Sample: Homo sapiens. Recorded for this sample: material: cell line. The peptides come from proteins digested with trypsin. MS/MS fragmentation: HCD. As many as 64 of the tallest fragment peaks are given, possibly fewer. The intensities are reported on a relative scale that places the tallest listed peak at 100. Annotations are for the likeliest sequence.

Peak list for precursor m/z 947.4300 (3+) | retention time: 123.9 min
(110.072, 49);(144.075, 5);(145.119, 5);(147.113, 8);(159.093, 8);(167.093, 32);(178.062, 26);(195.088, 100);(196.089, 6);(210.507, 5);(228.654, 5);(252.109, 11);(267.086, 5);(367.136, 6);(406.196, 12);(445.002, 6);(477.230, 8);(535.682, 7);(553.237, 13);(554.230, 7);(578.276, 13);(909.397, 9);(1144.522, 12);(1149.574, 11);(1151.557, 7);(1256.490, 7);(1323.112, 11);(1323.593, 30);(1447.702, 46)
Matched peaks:
- y1 +K, 147.113
- y4 +SGD, 406.196
- y5 +A, 477.230
- y6 +T, 578.276
- y11, 1149.574
- y14 +PSN, 1447.702
- y20^2+, 1144.522
- y24^2+, 1323.593
- b2 +GH, 195.088
- b3 +G, 252.109
- b4 +D, 367.136
- b6 +SV, 553.237
- b11, 1256.490
- a2, 167.093
- immonium H, 110.072
- immonium W, 159.093
Rank 1: GHGDSVDQ[+0.9840]LC[+57.0215]WHPSNPDLFVTASGDK [0.70]; else GHGDSVDQLC[+57.0215]WHPSNPDLFVTASGDK as its M+1 isotope [0.15]
Protein match: THO complex subunit 3 (THOC3, Q96J01) | Position in protein: 97-122 | Organism: Homo sapiens | Observed mass: 2839.268 Da